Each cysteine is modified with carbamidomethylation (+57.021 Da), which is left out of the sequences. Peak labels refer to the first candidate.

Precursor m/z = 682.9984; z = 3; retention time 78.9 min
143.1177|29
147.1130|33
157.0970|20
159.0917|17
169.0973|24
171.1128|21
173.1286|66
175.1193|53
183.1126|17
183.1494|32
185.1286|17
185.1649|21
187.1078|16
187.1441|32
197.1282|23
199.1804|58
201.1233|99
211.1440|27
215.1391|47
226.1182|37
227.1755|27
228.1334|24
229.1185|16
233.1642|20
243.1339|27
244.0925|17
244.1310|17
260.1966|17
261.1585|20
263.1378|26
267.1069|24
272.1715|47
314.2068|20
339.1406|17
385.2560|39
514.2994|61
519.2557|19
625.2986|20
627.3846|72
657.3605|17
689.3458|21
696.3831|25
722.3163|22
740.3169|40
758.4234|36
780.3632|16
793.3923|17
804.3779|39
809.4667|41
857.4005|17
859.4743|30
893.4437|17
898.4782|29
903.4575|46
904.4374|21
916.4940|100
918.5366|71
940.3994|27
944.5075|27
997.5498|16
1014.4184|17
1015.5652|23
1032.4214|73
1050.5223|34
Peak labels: y8 at 916.4940, b9 at 1032.4214, y5 at 627.3846, y4 at 514.2994, y1 at 175.1193, y2 at 272.1715, b7 at 740.3169, y3 at 385.2560, y6 at 758.4234, y7 at 859.4743, y8-H2O at 898.4782, b2 at 267.1069, y9 at 1015.5652, b7-H2O at 722.3163, b6 at 625.2986, b9-H2O at 1014.4184, y9-H2O at 997.5498
Proposed peptide: EHGTTVDYEVGTMIELPR
Assignment confidence: confident
Formula: C88H139N23O31S
Calculated mass: 2045.9728 Da
Error: +0.3 ppm
Cleavages seen: 12 of 17
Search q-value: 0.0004
Observed mass: 2045.973 Da

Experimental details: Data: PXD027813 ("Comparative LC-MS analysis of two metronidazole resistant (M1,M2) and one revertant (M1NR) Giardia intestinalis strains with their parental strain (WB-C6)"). Organism of origin: Giardia lamblia ATCC 50803. Protein digestion was performed with trypsin. MS/MS on Q Exactive Plus, fragmentation by HCD.